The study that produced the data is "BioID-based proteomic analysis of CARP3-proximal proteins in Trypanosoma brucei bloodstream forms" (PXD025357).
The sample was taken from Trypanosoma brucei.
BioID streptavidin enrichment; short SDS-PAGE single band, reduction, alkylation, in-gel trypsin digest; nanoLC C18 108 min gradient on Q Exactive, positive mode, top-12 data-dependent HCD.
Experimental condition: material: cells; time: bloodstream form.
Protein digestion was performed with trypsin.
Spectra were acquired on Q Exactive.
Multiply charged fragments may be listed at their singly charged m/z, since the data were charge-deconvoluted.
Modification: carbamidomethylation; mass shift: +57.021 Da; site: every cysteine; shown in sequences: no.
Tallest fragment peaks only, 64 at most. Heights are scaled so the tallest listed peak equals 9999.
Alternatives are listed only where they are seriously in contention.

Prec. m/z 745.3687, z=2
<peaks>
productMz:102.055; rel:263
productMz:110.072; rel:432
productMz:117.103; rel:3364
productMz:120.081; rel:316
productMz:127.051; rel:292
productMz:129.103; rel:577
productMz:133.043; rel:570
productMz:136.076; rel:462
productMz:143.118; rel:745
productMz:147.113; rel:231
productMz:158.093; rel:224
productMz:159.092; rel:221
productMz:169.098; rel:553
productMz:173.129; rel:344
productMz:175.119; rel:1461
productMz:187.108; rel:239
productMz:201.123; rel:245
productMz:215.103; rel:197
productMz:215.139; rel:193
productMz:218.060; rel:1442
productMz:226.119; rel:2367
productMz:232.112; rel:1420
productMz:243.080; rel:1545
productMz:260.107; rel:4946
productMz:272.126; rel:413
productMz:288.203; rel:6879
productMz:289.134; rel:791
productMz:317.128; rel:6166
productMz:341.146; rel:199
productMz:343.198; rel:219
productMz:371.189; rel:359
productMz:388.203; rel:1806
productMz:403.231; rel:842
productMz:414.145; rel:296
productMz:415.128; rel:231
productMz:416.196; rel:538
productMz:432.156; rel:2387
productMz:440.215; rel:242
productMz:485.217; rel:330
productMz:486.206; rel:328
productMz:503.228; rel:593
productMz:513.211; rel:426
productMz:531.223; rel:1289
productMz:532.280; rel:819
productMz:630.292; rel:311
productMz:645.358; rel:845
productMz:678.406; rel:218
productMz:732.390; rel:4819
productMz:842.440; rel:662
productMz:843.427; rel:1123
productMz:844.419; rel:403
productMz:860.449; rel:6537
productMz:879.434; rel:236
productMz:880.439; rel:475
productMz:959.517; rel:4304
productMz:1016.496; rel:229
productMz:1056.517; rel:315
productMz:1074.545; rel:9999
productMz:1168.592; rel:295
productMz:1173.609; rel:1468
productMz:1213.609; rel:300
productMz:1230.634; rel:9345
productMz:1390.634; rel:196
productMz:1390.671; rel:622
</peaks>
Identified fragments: [(102.055, "imm E"), (133.043, "imm C(cam)"), (158.093, "y1-NH3"), (173.129, "internal SI-CO"), (175.119, "y1"), (187.108, "internal VD-CO"), (201.123, "internal SI"), (215.103, "internal VD"), (218.060, "internal CG"), (232.112, "a2"), (260.107, "b2"), (272.126, "internal GVD"), (288.203, "y2"), (289.134, "a3"), (317.128, "b3"), (388.203, "a4"), (403.231, "y3"), (416.196, "b4"), (432.156, "internal CGVD"), (503.228, "a5"), (513.211, "b5-H2O"), (531.223, "b5"), (630.292, "b6"), (645.358, "y5"), (732.390, "y6"), (842.440, "y7-H2O"), (843.427, "y7-NH3"), (860.449, "y7"), (959.517, "y8"), (1074.545, "y9"), (1173.609, "y10"), (1213.609, "y11-NH3"), (1230.634, "y11"), (1390.671, "y12")]
Match: VCGVDVQSIEDLR - very strong, 99%
Chemical formula: C61H104N18O23S; Precursor mass error: -0.9 ppm; Cleavages seen: 11 of 12; Measured neutral mass: 1488.723 Da